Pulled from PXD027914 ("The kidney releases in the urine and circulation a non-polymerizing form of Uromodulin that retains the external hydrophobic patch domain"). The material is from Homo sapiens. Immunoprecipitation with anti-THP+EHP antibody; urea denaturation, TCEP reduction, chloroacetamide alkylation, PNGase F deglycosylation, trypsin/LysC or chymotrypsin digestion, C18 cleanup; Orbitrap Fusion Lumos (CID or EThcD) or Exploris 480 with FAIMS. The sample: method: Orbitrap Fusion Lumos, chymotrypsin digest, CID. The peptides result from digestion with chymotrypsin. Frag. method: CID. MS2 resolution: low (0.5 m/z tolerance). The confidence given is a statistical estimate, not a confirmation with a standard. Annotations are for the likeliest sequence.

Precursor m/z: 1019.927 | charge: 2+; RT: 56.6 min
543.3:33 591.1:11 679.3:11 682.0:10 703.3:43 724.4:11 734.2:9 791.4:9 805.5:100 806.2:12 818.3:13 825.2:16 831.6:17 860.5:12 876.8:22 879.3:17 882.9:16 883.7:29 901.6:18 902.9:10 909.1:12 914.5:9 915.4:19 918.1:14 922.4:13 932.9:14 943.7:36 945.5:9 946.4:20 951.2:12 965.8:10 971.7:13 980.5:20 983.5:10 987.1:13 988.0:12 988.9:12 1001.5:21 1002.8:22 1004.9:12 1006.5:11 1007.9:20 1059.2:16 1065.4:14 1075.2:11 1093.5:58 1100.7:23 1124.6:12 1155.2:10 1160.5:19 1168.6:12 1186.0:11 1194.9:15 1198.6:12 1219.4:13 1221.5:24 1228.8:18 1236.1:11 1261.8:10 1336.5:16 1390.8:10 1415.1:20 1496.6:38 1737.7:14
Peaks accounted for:
- 543.3: y_5
- 703.3: y_6
- 818.3: y_7
- 946.4: y_8
- 1160.5: y_10
- 679.3: b_6
- 879.3: b_8
- 980.5: b_9
- 1093.5: b_10
- 1221.5: b_11
- 1336.5: b_12
- 1496.6: b_13
- 1737.7: b_16
- 918.1: b_17(2+)
Putative peptide: MSC[Carbamidomethyl]SGREATLQDC[Carbamidomethyl]PSGPW, probability 0.99
Calculated monoisotopic mass: 2037.8343 Da
Cleavages seen: 9 of 17
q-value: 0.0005
Protein match: CD5 antigen-like (CD5L, O43866)
Protein positions: 206-223
Species: Homo sapiens
Precursor neutral mass: 2037.839 Da
Termini: one end was not made by the enzyme